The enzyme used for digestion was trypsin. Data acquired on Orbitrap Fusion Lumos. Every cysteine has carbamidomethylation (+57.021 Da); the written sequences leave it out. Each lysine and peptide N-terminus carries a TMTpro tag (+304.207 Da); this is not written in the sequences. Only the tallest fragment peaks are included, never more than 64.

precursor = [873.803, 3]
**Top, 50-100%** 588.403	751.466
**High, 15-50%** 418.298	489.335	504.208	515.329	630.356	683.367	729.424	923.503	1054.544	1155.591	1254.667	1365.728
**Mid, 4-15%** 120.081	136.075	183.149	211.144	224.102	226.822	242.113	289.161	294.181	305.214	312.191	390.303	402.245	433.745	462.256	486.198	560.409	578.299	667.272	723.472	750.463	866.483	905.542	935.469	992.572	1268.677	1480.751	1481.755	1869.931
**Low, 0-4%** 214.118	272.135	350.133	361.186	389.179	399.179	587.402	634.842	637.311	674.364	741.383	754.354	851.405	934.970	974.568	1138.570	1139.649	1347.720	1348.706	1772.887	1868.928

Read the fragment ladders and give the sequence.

Precursor m/z 873.803 at 3+ works out to 2618.387 Da neutral mass.

Start at 19.018 (water plus a proton) and follow the y series from the C-terminus:
y2 289.161: +270.143 = possibly N + R
y3 402.245: +113.084 = L/I
y4 515.329: +113.084 = L/I
y5 630.356: +115.027 = D
y6 729.424: +99.068 = V
y7 866.483: +137.059 = H
y8 923.503: +57.020 = G
y9 1054.544: +131.041 = M
y10 1155.591: +101.047 = T
y11 1268.677: +113.086 = L/I
y12 1365.728: +97.051 = P
y13 1480.751: +115.023 = D
y 1868.928: +388.177 = an unresolved gap
Difference between MH+ and the last y ion: 750.47 = an unresolved gap

b ladder as read from the N-terminus, with a proton (1.007) as the base:
b1 418.298: +417.291 = L/I with the terminal +304.21
b2 489.335: +71.037 = A
b3 588.403: +99.068 = V
b4 751.466: +163.063 = Y
b6 905.542: +154.076 = possibly G + P
b7 992.572: +87.030 = S
b8 1139.649: +147.077 = F
b9 1254.667: +115.018 = D

Sequence with mass gaps: LAVY<154.076>SFDPLTMGHVDLL<270.143>. L = Leu or Ile.

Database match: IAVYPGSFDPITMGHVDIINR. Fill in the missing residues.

154.076 = PG (calculated 154.074)
270.143 = NR (calculated 270.144)
Calculated mass 2618.385 Da; observed 2618.387 Da.

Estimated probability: 99%
Interpreted peaks: 120.081 (F immonium) | 136.075 (Y immonium) | 183.149 (internal PI-CO) | 211.144 (internal PI) | 224.102 (internal PGS-H2O) | 242.113 (internal PGS) | 272.135 (y2-NH3+) | 289.161 (y2+) | 294.181 (internal PIT-H2O) | 305.214 (intact tag) | 312.191 (internal PIT) | 350.133 (internal SFD) | 389.179 (internal PGSF) | 390.303 (a1+) | 402.245 (y3+) | 418.298 (b1+) | 433.745 (y7++) | 462.256 (y8++) | 489.335 (b2+) | 504.208 (internal PGSFD) | 515.329 (y4+) | 560.409 (a3+) | 578.299 (y10++) | 588.403 (b3+) | 630.356 (y5+) | 634.842 (y11++) | 637.311 (internal PITMGH) | 674.364 (y12-H2O++) | 683.367 (y12++) | 723.472 (a4+) | 729.424 (y6+) | 751.466 (b4+) | 866.483 (y7+) | 905.542 (b6+) | 923.503 (y8+) | 934.970 (y17++) | 935.469 (y17++ isotope) | 974.568 (b7-H2O+) | 992.572 (b7+) | 1054.544 (y9+) | 1138.570 (y10-NH3+) | 1139.649 (b8+) | 1155.591 (y10+) | 1254.667 (b9+) | 1268.677 (y11+) | 1347.720 (y12-H2O+) | 1348.706 (y12-NH3+) | 1365.728 (y12+) | 1480.751 (y13+) | 1481.755 (y13+ isotope) | 1868.928 (y17+) | 1869.931 (y17+ isotope)